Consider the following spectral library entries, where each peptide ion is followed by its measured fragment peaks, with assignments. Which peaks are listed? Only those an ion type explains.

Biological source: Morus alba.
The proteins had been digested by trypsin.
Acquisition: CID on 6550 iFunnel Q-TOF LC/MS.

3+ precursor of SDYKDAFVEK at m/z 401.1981
708.355 (224) <y6>
557.775 (733) <y9++>
500.258 (999) <y8++>
414.187 (269) <b7++>
395.195 (263) <precursor-H2O+++>
375.222 (362) <y3>
261.647 (590) <y4++>
258.145 (388) <y2-H2O>
247.614 (264) <b4++>
203.066 (679) <b2>
185.053 (333) <b2-H2O>
175.069 (891) <a2>
147.112 (497) <y1>
129.101 (329) <y1-H2O>
120.081 (943) <Imm-F>
102.054 (201) <Imm-E>
88.039 (626) <Imm-D>
72.080 (553) <Imm-V>
60.043 (330) <a1>
Estimated confidence: 99%